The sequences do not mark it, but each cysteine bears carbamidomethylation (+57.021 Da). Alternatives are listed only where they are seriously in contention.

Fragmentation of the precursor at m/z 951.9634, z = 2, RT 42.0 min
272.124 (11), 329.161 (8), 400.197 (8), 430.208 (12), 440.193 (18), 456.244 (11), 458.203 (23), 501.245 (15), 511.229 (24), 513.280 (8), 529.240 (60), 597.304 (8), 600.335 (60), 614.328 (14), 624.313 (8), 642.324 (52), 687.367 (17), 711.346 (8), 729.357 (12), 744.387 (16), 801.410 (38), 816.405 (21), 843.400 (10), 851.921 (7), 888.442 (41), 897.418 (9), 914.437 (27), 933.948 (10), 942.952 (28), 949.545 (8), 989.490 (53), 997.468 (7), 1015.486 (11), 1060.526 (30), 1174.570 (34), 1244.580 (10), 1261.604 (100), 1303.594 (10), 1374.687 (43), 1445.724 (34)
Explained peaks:
600.34: y5
687.37: y6 +S
744.39: y7 +G
801.41: y8 +G
888.44: y9 +S
989.49: y10 +T
1060.53: y11 +A
1174.57: y12 +N
1261.60: y13 +S
1374.69: y14 +I
1445.72: y15 +A
816.41: y16++ +W
851.92: y17++ +A
272.12: b3 +EAA
458.20: b4 +W
529.24: b5 +A
642.32: b6 +I
729.36: b7 +S
843.40: b8 +N
914.44: b9 +A
1015.49: b10 +T
1303.59: b14
1244.58: y13-NH3
440.19: b4-H2O
511.23: b5-H2O
624.31: b6-H2O
711.35: b7-H2O
897.42: b9-NH3
997.47: b10-H2O
430.21: a4
501.25: a5
614.33: a6
942.95: precursor-H2O++
329.16: int. AAW
400.20: int. AAWA
Best hit: EAAWAISNATSGGSPDQIK
Reliability: high, 99%
Matched intensity: 95%
Backbone bonds with an ion: 13 of 18
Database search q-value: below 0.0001
Measured neutral mass: 1901.912 Da
Residues whose order the peaks leave open: E1-A2, P15-K19

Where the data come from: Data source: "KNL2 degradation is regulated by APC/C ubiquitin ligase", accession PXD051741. The sample was sourced from Arabidopsis thaliana. Sample details: extract: IgG bead affinity purification, in-gel tryptic digest. Digest: trypsin. Acquired on maXis.